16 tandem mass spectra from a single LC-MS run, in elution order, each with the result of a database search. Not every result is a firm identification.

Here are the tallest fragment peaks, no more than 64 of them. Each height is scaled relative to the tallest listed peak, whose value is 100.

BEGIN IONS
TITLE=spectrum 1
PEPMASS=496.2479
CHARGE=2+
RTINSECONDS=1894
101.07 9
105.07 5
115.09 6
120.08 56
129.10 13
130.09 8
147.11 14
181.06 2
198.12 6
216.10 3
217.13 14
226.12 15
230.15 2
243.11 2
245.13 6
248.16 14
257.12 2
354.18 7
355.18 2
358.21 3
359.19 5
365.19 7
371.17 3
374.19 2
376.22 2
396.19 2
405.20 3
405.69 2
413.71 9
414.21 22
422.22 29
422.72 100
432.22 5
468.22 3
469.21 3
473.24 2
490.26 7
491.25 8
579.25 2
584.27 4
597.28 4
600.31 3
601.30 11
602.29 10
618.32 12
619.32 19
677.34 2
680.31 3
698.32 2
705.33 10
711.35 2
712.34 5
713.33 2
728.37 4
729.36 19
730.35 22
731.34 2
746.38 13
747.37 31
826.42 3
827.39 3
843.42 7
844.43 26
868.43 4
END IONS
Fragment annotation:
147.11	y1
248.16	y2
376.22	y3
491.25	y4
619.32	y5
747.37	y6
374.19	y6 2+
844.43	y7
422.72	y7 2+
245.13	b2
129.10	y1-H2O
130.09	y1-NH3
230.15	y2-H2O
358.21	y3-H2O
359.19	y3-NH3
473.24	y4-H2O
601.30	y5-H2O
602.29	y5-NH3
729.36	y6-H2O
730.35	y6-NH3
365.19	y6-H2O 2+
826.42	y7-H2O
827.39	y7-NH3
413.71	y7-H2O 2+
414.21	y7-NH3 2+
355.18	b3-H2O
217.13	a2
354.18	PQQ internal
698.32	PQQN[Deamidated]QT internal
101.07	imm(Q)
120.08	imm(F)
Interpretation: FPQQN[Deamidated]QTK
Reliability: 80%
Other contenders: FPQQ[Deamidated]NQTK (confidence 15%)
The peaks do not settle the modification site.
Source protein: Cytochrome c oxidase subunit 12, mitochondrial (COX12, Q01519)

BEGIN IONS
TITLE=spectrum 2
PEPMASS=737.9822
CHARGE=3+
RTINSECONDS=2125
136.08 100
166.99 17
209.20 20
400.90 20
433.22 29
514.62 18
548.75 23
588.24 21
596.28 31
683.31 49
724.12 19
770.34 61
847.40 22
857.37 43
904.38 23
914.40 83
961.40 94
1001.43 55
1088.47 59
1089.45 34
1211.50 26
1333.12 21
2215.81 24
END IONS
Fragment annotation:
433.22	y5
596.28	y6
683.31	y7
770.34	y8
857.37	y9
914.40	y10
1001.43	y11
1088.47	y12
904.38	b12
961.40	b13
1211.50	b15
136.08	imm(Y)
Interpretation: GGSGGRGSSSGGGYSSGSSSYGSGGR
Reliability: 90%
Other contenders: n/a
PTMs: none | Bonds covered: 10 of 25 | Source protein: Keratin, type II cytoskeletal 2 epidermal (KRT2, P35908)

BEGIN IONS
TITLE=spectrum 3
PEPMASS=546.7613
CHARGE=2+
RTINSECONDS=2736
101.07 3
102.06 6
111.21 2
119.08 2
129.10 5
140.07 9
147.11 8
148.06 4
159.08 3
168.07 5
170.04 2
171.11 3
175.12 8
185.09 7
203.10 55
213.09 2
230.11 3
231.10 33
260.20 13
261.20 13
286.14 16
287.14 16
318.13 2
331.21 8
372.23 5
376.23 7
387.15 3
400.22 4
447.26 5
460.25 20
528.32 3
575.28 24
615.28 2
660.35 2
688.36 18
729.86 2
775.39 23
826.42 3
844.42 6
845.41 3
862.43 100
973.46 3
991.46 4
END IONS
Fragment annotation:
175.12	y1
331.21	y3
460.25	y4
575.28	y5
688.36	y6
775.39	y7
862.43	y8
991.46	y9
231.10	b2
318.13	b3
844.42	y8-H2O
845.41	y8-NH3
973.46	y9-H2O
213.09	b2-H2O
387.15	b4-H2O
203.10	a2
286.14	EGV internal
102.06	imm(E)
Interpretation: TQ[Deamidated]SSLDEGVR
Reliability: 99%
Other contenders: n/a
PTMs: deamidation on Q2 | Bonds covered: 8 of 9 | Source protein: Succinate dehydrogenase [ubiquinone] flavoprotein subunit, mitochondrial (SDH1, Q00711)

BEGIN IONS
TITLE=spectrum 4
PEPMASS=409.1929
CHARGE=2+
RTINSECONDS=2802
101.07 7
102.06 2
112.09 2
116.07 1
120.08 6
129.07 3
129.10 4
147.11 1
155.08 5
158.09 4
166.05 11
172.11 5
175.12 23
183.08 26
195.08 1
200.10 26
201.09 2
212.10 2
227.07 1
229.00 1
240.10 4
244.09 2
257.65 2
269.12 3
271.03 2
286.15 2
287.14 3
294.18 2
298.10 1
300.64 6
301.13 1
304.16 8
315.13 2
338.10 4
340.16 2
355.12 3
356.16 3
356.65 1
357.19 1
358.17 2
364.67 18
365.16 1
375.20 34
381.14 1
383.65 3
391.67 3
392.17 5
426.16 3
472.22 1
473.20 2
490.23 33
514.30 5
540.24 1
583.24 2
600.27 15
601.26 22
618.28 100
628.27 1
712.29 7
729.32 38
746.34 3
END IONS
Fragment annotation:
175.12	y1
304.16	y2
375.20	y3
490.23	y4
618.28	y5
746.34	y6
200.10	b2
158.09	y1-NH3
286.15	y2-H2O
287.14	y2-NH3
357.19	y3-H2O
358.17	y3-NH3
472.22	y4-H2O
473.20	y4-NH3
600.27	y5-H2O
601.26	y5-NH3
300.64	y5-H2O 2+
301.13	y5-NH3 2+
729.32	y6-NH3
364.67	y6-H2O 2+
365.16	y6-NH3 2+
183.08	b2-NH3
426.16	b4-NH3
172.11	a2
201.09	AE internal
244.09	QD internal
315.13	QDA internal
101.07	imm(Q)
102.06	imm(E)
112.09	imm(R-NH3)
Interpretation: AQQDAER
Reliability: 99%
Other contenders: n/a
PTMs: none | Bonds covered: 6 of 6 | Source protein: Prohibitin-1 (PHB1, P40961)

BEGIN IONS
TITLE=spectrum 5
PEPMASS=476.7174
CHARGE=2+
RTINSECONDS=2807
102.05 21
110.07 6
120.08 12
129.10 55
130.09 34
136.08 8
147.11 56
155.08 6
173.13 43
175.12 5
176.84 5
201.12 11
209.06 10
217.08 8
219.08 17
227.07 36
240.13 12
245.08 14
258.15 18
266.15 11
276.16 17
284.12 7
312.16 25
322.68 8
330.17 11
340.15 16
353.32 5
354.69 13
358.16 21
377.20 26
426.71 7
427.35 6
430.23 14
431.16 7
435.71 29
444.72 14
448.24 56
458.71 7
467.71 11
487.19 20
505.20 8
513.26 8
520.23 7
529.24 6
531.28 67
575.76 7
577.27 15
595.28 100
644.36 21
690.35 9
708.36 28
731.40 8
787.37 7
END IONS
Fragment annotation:
147.11	y1
276.16	y2
377.20	y3
448.24	y4
595.28	y5
708.36	y6
354.69	y6 2+
245.08	b2
358.16	b3
505.20	b4
129.10	y1-H2O
130.09	y1-NH3
258.15	y2-H2O
430.23	y4-H2O
531.28	y5-CH4SO
577.27	y5-H2O
644.36	y6-CH4SO
690.35	y6-H2O
322.68	y6-CH4SO 2+
731.40	y7-CH4SO
227.07	b2-H2O
340.15	b3-H2O
487.19	b4-H2O
217.08	a2
330.17	a3
467.71	precursor-H2O 2+
173.13	SL-CO internal
201.12	SL internal
219.08	M[Oxidation]A internal
102.05	imm(E)
Interpretation: [Formyl]-ESLM[Oxidation]ATEK
Reliability: 85%
Other contenders: n/a
PTMs: formylation on the N-terminus and oxidation on M4 | Bonds covered: 6 of 7 | Source protein: Cytochrome c oxidase subunit 13, mitochondrial (COX13, P32799)

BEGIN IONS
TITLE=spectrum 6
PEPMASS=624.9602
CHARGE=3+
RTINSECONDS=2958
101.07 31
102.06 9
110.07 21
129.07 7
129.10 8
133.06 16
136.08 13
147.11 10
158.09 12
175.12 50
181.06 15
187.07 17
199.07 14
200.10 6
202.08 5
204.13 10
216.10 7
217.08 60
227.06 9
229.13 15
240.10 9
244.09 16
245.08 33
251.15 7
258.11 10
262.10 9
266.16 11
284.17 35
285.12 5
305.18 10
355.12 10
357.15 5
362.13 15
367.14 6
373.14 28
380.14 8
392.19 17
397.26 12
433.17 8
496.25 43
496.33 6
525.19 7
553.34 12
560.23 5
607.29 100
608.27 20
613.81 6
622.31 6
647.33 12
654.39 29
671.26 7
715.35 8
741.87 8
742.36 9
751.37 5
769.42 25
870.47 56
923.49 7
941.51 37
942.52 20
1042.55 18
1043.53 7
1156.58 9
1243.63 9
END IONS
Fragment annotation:
147.11	y1
284.17	y2
397.26	y3
496.33	y4
553.34	y5
654.39	y6
769.42	y7
870.47	y8
941.51	y9
1042.55	y10
1156.58	y11
1243.63	y12
622.31	y12 2+
715.35	y14 2+
244.09	b2
373.14	b3
129.10	y1-H2O
266.16	y2-H2O
923.49	y9-H2O
613.81	y12-NH3 2+
741.87	y15-H2O 2+
742.36	y15-NH3 2+
227.06	b2-NH3
355.12	b3-H2O
216.10	a2
258.11	Q[Deamidated]AG internal
101.07	imm(Q)
102.06	imm(E)
110.07	imm(H)
Interpretation: DQQ[Deamidated]AGESNTATDTGVIHK
Reliability: 45%
Other contenders: DQ[Deamidated]QAGESNTATDTGVIHK (confidence 40%); DQQAGESNTATDTGVIHK isolated at M+1 (confidence 10%)
Source protein: Mitochondrial escape protein 2 (YME2, P32843)

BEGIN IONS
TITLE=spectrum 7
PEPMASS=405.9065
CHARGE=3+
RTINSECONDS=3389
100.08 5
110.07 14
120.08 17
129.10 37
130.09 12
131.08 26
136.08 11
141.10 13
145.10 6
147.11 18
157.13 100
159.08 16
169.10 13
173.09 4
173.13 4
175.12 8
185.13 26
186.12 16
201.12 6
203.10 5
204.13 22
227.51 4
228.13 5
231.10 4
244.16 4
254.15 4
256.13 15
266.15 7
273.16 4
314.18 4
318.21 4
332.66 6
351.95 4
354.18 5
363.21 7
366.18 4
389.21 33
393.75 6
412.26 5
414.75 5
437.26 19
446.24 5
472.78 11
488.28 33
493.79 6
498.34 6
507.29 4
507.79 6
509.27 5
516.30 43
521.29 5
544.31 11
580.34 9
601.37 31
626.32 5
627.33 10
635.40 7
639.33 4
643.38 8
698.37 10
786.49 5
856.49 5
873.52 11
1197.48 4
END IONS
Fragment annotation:
147.11	y1
204.13	y2
389.21	y4
488.28	y5
601.37	y6
786.49	y7
393.75	y7 2+
873.52	y8
437.26	y8 2+
472.78	y9 2+
516.30	y10 2+
185.13	b2
129.10	y1-H2O
130.09	y1-NH3
186.12	y2-H2O
314.18	y3-H2O
856.49	y8-NH3
507.29	y10-H2O 2+
507.79	y10-NH3 2+
254.15	b3-H2O
157.13	a2
244.16	a3
131.08	SA-CO internal
159.08	SA internal
173.13	LS-CO internal
201.12	LS internal
273.16	SK[Carbamidomethyl] internal
Interpretation: ALSASK[Carbamidomethyl]LVGQGK
Reliability: 75%
Other contenders: n/a

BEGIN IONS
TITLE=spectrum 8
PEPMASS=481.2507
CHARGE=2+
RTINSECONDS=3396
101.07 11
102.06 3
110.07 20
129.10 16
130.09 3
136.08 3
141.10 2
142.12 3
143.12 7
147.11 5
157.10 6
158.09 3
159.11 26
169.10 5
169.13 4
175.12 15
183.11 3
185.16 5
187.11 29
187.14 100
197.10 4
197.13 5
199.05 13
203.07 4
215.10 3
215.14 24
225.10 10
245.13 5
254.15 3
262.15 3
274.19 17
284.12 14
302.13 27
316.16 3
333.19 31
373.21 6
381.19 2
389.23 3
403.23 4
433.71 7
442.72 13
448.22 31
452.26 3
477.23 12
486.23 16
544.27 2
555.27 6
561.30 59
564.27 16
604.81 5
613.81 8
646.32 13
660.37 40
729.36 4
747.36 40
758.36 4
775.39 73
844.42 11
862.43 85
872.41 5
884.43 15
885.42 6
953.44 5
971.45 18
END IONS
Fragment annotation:
175.12	y1
262.15	y2
333.19	y3
448.22	y4
561.30	y5
660.37	y6
775.39	y7
862.43	y8
187.11	b2
302.13	b3
158.09	y1-NH3
245.13	y2-NH3
316.16	y3-NH3
544.27	y5-NH3
758.36	y7-NH3
844.42	y8-H2O
169.10	b2-H2O
284.12	b3-H2O
159.11	a2
203.07	SD internal
215.10	DV internal
Interpretation: VSDVLN[Deamidated]ASR
Reliability: 99%
Other contenders: n/a
PTMs: deamidation on N6 | Bonds covered: 8 of 8 | Source protein: ATP synthase subunit 4, mitochondrial (ATP4, P05626)

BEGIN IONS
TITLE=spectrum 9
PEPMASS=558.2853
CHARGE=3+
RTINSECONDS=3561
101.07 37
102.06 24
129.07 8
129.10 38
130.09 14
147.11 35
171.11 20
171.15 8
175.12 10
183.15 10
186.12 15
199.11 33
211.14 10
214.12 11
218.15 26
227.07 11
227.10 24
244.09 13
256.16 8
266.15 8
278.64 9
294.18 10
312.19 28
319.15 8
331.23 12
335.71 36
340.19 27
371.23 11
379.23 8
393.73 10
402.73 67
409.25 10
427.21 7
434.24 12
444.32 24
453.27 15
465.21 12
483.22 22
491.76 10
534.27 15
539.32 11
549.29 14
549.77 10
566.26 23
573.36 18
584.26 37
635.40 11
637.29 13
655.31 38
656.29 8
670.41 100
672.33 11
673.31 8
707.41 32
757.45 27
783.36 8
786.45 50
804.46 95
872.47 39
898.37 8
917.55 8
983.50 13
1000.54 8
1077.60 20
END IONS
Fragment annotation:
147.11	y1
218.15	y2
331.23	y3
444.32	y4
573.36	y5
670.41	y6
335.71	y6 2+
757.45	y7
379.23	y7 2+
872.47	y8
1000.54	y9
244.09	b2
673.31	b6
129.10	y1-H2O
130.09	y1-NH3
983.50	y9-NH3
491.76	y9-H2O 2+
227.07	b2-NH3
483.22	b4-H2O
584.26	b5-H2O
655.31	b6-H2O
656.29	b6-NH3
783.36	b7-H2O
101.07	a1
199.11	PE-CO internal
227.10	PE internal
340.19	PEL internal
453.27	PELL internal
102.06	imm(E)
Interpretation: QN[Deamidated]KETAQDSPELLAK
Reliability: 75%
Other contenders: Q[Deamidated]NKETAQDSPELLAK (confidence 15%)
Source protein: Protein CBP3, mitochondrial (CBP3, P21560)

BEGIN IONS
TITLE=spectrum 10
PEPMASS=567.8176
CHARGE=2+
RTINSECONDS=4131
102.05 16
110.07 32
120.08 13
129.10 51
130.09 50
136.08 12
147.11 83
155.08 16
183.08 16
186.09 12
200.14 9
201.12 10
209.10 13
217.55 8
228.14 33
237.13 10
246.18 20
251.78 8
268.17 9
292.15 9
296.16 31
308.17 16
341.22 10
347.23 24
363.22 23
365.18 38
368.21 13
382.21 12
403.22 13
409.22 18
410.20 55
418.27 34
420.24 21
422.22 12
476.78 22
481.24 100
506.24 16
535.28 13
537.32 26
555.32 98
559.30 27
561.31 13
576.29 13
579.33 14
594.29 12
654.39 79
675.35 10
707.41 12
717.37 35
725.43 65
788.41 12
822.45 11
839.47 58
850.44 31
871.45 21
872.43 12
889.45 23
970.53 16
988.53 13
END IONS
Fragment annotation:
147.11	y1
246.18	y2
347.23	y3
418.27	y4
555.32	y5
654.39	y6
725.43	y7
363.22	y7 2+
839.47	y8
420.24	y8 2+
476.78	y9 2+
183.08	b2
296.16	b3
410.20	b4
481.24	b5
717.37	b7
788.41	b8
889.45	b9
988.53	b10
129.10	y1-H2O
130.09	y1-NH3
537.32	y5-H2O
822.45	y8-NH3
871.45	b9-H2O
872.43	b9-NH3
155.08	a2
268.17	a3
382.21	a4
559.30	precursor-NH3 2+
186.09	NA internal
200.14	LN-CO internal
201.12	TV internal
209.10	HA internal
228.14	LN internal
237.13	VH internal
308.17	AVH internal
409.22	VHAT internal
422.22	NAVH internal
102.05	imm(E)
110.07	imm(H)
Interpretation: [Glu->pyro-Glu]-EALNAVHATVK
Reliability: 75%
Other contenders: n/a

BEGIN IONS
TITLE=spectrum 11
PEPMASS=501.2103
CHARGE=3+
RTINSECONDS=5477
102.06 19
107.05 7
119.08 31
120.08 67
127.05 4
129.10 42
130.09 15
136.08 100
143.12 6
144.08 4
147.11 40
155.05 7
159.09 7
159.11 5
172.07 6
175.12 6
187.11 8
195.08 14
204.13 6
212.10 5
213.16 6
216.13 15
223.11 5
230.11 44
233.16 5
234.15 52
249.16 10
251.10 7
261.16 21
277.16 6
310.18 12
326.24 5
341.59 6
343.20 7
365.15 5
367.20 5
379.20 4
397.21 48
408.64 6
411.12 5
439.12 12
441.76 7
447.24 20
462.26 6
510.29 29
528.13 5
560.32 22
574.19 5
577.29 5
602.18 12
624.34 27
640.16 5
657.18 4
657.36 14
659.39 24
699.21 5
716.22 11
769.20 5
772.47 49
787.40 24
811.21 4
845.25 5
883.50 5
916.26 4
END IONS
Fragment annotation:
147.11	y1
234.15	y2
397.21	y3
510.29	y4
657.36	y5
172.07	b2
439.12	b4
602.18	b5
716.22	b6
129.10	y1-H2O
130.09	y1-NH3
216.13	y2-H2O
379.20	y3-H2O
155.05	b2-NH3
144.08	a2
411.12	a4
223.11	YS-CO internal
249.16	LY-CO internal
251.10	YS internal
277.16	LY internal
102.06	imm(E)
120.08	imm(F)
136.08	imm(Y)
Interpretation: NGNEYNEFLYSK, carrying an aluminium ion in place of three protons (+23.958 Da) at an undetermined site
Reliability: 90%
Other contenders: n/a
Source protein: Cytochrome b-c1 complex subunit 8, mitochondrial (QCR8, P08525)

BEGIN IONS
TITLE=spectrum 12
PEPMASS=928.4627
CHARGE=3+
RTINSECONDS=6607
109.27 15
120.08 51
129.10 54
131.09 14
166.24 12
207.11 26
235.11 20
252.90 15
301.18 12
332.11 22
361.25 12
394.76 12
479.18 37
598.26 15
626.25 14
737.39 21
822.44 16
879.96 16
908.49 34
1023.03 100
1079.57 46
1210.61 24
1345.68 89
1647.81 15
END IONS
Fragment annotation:
361.25	y3
1345.68	y12
737.39	y13 2+
822.44	y15 2+
879.96	y16 2+
908.49	y17 2+
1023.03	y19 2+
1079.57	y20 2+
1210.61	y22 2+
235.11	b2
479.18	b4
626.25	b5
129.10	y1-H2O
207.11	a2
332.11	SED internal
120.08	imm(F)
Interpretation: FSEDFITQGN[Deamidated]GLKPTTSQNQLDTIK
Reliability: 85%
Other contenders: n/a
PTMs: deamidation on N10 | Bonds covered: 11 of 24 | Source protein: Uncharacterized protein YLR283W, mitochondrial (YLR283W, Q05867)

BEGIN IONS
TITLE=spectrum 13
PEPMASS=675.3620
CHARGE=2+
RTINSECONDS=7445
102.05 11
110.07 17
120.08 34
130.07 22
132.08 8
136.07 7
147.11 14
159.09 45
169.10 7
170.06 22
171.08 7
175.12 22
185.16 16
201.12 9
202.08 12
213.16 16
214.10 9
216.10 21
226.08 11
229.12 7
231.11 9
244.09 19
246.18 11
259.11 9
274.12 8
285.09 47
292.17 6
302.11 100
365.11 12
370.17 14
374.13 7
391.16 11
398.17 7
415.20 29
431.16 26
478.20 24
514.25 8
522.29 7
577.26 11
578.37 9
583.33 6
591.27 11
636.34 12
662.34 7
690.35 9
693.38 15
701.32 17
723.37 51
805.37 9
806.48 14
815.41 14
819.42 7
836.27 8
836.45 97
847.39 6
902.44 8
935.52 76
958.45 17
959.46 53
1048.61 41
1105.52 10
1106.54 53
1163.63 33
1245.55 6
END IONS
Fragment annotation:
147.11	y1
246.18	y2
522.29	y4
636.34	y5
723.37	y6
836.45	y7
935.52	y8
1048.61	y9
1163.63	y10
302.11	b2
415.20	b3
819.42	y7-NH3
274.12	a2
185.16	IV-CO internal
201.12	LS internal
213.16	IV internal
229.12	DI internal
365.11	SNM[Dioxidation] internal
391.16	NM[Dioxidation]L internal
478.20	LSNM[Dioxidation] internal
159.09	imm(W)
Interpretation: WDIVLSNM[Dioxidation]LVK
Reliability: 90%
Other contenders: n/a
PTMs: dioxidation on M8 | Bonds covered: 9 of 10 | Source protein: MICOS complex subunit MIC10 (MIC10, Q96VH5)

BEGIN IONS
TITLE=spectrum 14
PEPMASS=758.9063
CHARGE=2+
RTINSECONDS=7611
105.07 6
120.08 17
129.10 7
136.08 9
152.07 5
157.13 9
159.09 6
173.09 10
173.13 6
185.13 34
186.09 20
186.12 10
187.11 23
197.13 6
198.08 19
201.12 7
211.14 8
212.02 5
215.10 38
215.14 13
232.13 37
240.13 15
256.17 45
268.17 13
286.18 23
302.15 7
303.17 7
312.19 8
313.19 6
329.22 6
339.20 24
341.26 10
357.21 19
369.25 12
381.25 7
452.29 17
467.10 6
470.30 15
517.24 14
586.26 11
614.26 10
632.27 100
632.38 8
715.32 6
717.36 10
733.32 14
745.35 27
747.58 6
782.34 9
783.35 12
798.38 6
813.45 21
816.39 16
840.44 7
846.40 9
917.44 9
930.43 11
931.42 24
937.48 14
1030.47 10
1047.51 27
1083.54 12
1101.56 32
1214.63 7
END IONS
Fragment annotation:
232.13	y2
303.17	y3
1047.51	y11
185.13	b2
256.17	b3
369.25	b4
470.30	b5
1101.56	b12
1214.63	b13
215.10	y2-NH3
1030.47	y11-NH3
452.29	b5-H2O
1083.54	b12-H2O
157.13	a2
341.26	a4
268.17	ALT-H2O internal
286.18	ALT internal
302.15	PGF internal
312.19	LTP internal
357.21	AALT internal
517.24	PGFSGA internal
120.08	imm(F)
Interpretation: LAALTPGFSGADIANV
Reliability: 90%
Other contenders: n/a
PTMs: none | Bonds covered: 7 of 15 | Source protein: Mitochondrial inner membrane m-AAA protease component YTA12 (YTA12, P40341)

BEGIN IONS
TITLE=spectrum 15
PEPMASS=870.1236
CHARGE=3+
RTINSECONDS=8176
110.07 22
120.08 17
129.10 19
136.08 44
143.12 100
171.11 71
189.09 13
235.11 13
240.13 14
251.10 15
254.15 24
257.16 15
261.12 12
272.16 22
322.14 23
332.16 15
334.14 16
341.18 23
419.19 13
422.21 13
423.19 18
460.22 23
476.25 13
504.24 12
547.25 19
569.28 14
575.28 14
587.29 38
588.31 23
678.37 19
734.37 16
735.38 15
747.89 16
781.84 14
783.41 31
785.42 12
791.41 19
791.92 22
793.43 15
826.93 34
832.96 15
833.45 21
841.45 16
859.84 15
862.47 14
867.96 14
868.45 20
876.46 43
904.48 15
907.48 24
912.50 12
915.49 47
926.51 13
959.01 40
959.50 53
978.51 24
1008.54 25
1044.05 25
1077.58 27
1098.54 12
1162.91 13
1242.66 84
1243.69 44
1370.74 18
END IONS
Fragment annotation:
587.29	y5
734.37	y6
904.48	y8
1242.66	y11
1370.74	y12
785.42	y14 2+
915.49	y16 2+
959.01	y17 2+
1008.54	y18 2+
1044.05	y19 2+
171.11	b2
272.16	b3
876.46	b9
254.15	b3-H2O
341.18	b4-H2O
504.24	b5-H2O
575.28	b6-H2O
143.12	a2
189.09	TS internal
235.11	YA internal
251.10	SY internal
257.16	QK internal
261.12	PY internal
322.14	SYA internal
332.16	PYA internal
419.19	SPYA internal
422.21	HNAV internal
423.19	TSYA internal
460.22	PYAQ internal
588.31	PYAQK internal
110.07	imm(H)
120.08	imm(F)
136.08	imm(Y)
Interpretation: GITSYAVSPYAQKPLQGIFHNAVF
Reliability: 99%
Other contenders: n/a
PTMs: none | Bonds covered: 13 of 23 | Source protein: Cytochrome b-c1 complex subunit 8, mitochondrial (QCR8, P08525)

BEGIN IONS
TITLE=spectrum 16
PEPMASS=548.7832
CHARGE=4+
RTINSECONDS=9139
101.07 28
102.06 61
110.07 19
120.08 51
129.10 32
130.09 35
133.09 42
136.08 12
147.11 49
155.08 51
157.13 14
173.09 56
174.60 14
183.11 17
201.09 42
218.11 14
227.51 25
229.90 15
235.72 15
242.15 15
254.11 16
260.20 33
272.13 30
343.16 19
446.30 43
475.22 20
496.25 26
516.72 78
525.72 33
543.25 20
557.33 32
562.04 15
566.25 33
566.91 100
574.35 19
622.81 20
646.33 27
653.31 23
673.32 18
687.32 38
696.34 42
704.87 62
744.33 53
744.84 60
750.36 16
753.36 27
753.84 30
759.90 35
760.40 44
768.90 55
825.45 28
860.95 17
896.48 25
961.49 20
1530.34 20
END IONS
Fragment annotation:
147.11	y1
260.20	y2
446.30	y4
574.35	y5
704.87	y12 2+
768.90	y13 2+
825.45	y14 2+
860.95	y15 2+
896.48	y16 2+
201.09	b2
272.13	b3
543.25	b6
129.10	y1-H2O
130.09	y1-NH3
557.33	y5-NH3
646.33	y11-H2O 2+
759.90	y13-H2O 2+
760.40	y13-NH3 2+
254.11	b3-H2O
102.06	a1
173.09	a2
242.15	IQ internal
343.16	AAEA internal
101.07	imm(Q)
Interpretation: EAAEAAIQVEVLENLQSVLK, carrying a calcium ion in place of two protons (+37.947 Da) at an undetermined site
Reliability: 90%
Other contenders: n/a
Source protein: ATP synthase subunit delta, mitochondrial (ATP16, Q12165)

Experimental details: Sample from Saccharomyces cerevisiae. Conditions of this sample: material: mitochondria. Proteins were proteolysed with trypsin. MS used: Orbitrap Exploris 480.